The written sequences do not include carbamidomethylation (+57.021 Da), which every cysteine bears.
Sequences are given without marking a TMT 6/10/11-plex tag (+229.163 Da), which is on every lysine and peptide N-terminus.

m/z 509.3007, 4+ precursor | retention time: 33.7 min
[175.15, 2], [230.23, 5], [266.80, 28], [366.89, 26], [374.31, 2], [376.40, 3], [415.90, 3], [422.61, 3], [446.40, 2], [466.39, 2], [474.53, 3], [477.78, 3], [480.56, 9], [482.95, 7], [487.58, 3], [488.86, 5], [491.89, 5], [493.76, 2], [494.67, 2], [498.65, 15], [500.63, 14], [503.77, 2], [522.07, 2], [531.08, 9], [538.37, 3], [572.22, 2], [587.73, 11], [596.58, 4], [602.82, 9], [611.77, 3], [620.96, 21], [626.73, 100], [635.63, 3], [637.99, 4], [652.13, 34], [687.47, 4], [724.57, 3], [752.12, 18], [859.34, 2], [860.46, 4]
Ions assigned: 175.15 [y1 +R] | 266.80 [y2²⁺ +K] | 366.89 [y4²⁺ +AE] | 538.37 [y7²⁺ +TLE] | 602.82 [y8²⁺ +E] | 724.57 [y11²⁺ +GGE] | 415.90 [b4²⁺] | 480.56 [b5²⁺ +E] | 531.08 [b6²⁺ +T] | 587.73 [b7²⁺ +L] | 652.13 [b8²⁺ +E] | 752.12 [b10²⁺ +AE] | 620.96 [b11³⁺ +K]
Interpretation: KGGEETLEAEKR, 0.99
Modifications: only the fixed ones
Formula: C79[13C]12H155N20[15N]3O28
Calculated monoisotopic mass: 2033.1726 Da
Share of listed intensity explained: 46%
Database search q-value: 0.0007
Protein's organism: Homo sapiens
Measured neutral mass: 2033.174 Da

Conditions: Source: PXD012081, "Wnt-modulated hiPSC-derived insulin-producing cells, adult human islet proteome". Organism of origin: Homo sapiens. Sample conditions: run type: fraction series; material: hiPSC-derived pancreatic endocrine cells and adult pancreatic islets (mixed in TMT pool); extract: basic pH reversed-phase peptide fraction. Protease: trypsin. Precursors were fragmented using CID; instrument: Orbitrap Fusion. Fragment tolerance: 0.5 m/z.